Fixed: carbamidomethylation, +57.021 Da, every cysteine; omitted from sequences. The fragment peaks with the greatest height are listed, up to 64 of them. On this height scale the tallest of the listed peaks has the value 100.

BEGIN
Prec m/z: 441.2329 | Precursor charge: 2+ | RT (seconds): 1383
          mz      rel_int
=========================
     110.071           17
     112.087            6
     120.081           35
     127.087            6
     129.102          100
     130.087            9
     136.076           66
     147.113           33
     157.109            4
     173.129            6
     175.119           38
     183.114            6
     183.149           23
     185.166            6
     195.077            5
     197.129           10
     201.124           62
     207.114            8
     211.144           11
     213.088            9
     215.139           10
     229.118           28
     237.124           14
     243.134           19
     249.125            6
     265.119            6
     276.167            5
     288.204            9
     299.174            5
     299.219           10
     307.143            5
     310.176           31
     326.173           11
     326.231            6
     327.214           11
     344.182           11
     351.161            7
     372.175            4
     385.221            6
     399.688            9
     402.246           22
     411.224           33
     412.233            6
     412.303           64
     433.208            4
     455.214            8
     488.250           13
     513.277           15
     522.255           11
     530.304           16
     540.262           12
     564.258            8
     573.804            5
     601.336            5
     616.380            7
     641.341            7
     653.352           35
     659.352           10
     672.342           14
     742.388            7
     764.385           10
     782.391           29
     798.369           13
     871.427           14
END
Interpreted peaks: 147.113 (y1); 310.176 (y2); 411.224 (y3); 540.262 (y4); 653.352 (y5); 782.391 (y6); 229.118 (b2); 129.102 (y1-H2O); 130.087 (y1-NH3); 522.255 (y4-H2O); 764.385 (y6-H2O); 201.124 (a2); 326.173 (internal-LET-H2O); 344.182 (internal-LET); 372.175 (internal-ELE); 136.076 (immonium Y)
Call: VELETYK
Confidence: very strong
PTMs: none | Monoisotopic mass: 880.4542 Da | Cleavages seen: 6 of 6 | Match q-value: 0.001 | Source protein: RUN and FYVE domain-containing protein 1 (RUFY1, Q96T51) | Position in protein: 384-390 | Precursor neutral mass: 880.451 Da | Residues the ladder does not order: none

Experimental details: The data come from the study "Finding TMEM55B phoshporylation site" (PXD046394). Organism(s): Homo sapiens. Recorded for this sample: strain: U2OS; material: cells; genotype: TMEM55B wild type-GFP expression (adenovirus); treatment: sodium arsenite; dose: 300 µM; time: 2 h; extract: GFP pull-down, gel band, chymotrypsin digest. The mass spectrometer used was Orbitrap Fusion Lumos, with HCD as the fragmentation method.